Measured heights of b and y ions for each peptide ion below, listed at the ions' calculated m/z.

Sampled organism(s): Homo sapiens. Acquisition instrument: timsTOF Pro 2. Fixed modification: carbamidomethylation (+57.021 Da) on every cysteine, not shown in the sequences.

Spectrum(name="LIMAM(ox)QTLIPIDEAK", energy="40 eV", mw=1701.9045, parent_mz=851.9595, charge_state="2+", masses=[218.15,227.18,358.22,429.25,462.22,575.30,576.29,672.36,704.35,785.44,805.39,898.52,918.48,999.57,1031.56,1127.63,1128.62,1274.67], heights=[283,245,239,245,289,289,496,999,377,270,63,371,75,157,69,63,151,289], annotation=["y2","b2","b3","b4","y4","y5","b5","y6","b6","y7","b7","y8","b8","y9","b9","y10","b10","y11"])

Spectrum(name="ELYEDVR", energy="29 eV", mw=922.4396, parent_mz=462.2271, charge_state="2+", masses=[243.13,274.19,389.21,518.26,681.32,794.40], heights=[122,538,364,487,999,100], annotation=["b2","y2","y3","y4","y5","y6"])

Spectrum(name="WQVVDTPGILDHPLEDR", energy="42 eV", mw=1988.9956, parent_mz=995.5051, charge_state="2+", masses=[290.15,315.15,414.21,419.19,513.28,628.31,629.33,729.36,766.38,826.41,881.41,994.50,996.51,1261.65], heights=[532,733,467,376,92,110,651,110,394,119,376,92,999,92], annotation=["y2","b2","b3","y3","b4","b5","y5","b6","y6","b7","y7","y8","b9","y11"])

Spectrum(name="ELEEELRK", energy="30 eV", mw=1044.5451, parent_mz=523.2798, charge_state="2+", masses=[243.13,303.21,372.18,416.30,501.22,545.34,630.26,674.38,803.43,916.51], heights=[298,341,208,322,137,568,47,999,734,246], annotation=["b2","y2","b3","y3","b4","y4","b5","y5","y6","y7"])

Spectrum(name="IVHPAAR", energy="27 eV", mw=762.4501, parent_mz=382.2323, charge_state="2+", masses=[246.16,317.19,350.22,414.25,518.31,551.30], heights=[72,174,320,999,22,403], annotation=["y2","y3","b3","y4","b5","y5"])

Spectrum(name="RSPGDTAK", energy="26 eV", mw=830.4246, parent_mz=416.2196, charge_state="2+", masses=[218.15,244.14,319.20,398.21,513.24,588.30,614.29,675.33,685.33], heights=[491,295,385,172,999,369,868,180,442], annotation=["y2","b2","y3","b4","b5","y6","b6","y7","b7"])

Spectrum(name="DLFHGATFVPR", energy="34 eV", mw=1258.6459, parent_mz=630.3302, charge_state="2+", masses=[229.12,272.17,371.24,376.19,513.25,518.31,570.27,619.36,641.30,690.39,742.35,747.41,884.47,889.42,988.49,1031.54], heights=[168,248,389,322,530,409,302,637,161,530,208,999,583,228,94,161], annotation=["b2","y2","y3","b3","b4","y4","b5","y5","b6","y6","b7","y7","y8","b8","b9","y9"])

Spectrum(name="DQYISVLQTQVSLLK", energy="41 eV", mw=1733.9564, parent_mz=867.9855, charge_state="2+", masses=[244.09,260.20,373.28,407.16,460.31,520.24,559.38,607.27,687.44,706.34,788.49,819.42,916.55,1029.63,1128.70,1215.73,1328.81], heights=[385,268,167,999,257,285,335,206,273,301,195,167,67,251,56,229,140], annotation=["b2","y2","y3","b3","y4","b4","y5","b5","y6","b6","y7","b7","y8","y9","y10","y11","y12"])

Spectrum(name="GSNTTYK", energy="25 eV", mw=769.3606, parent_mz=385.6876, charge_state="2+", masses=[310.18,360.15,411.22,512.27,626.31,713.35], heights=[950,672,852,852,999,180], annotation=["y2","b4","y3","y4","y5","y6"])

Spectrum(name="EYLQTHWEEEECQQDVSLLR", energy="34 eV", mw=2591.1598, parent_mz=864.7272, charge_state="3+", masses=[288.20,293.11,401.29,406.20,415.74,479.77,488.32,544.25,559.78,587.39,608.77,624.31,635.30,673.29,688.83,702.41,737.81,753.35,772.36,817.83,817.87,830.47,881.85,910.91,945.88,958.44,958.53,979.44,1003.40,1052.93,1087.48,1093.99,1096.45,1118.56,1216.53,1345.57,1474.61], heights=[338,528,514,535,626,436,781,520,682,520,246,289,274,274,295,999,774,338,77,331,197,619,394,148,77,232,267,274,169,302,267,204,190,148,183,77,218], annotation=["y2","b2","y3","b3","y7(2+)","y8(2+)","y4","b8(2+)","y9(2+)","y5","b9(2+)","y10(2+)","b5","b10(2+)","y11(2+)","y6","b11(2+)","y12(2+)","b6","b12(2+)","y13(2+)","y7","b13(2+)","y14(2+)","b14(2+)","b7","y8","y15(2+)","b15(2+)","b16(2+)","b8","y17(2+)","b17(2+)","y9","b9","b10","b11"])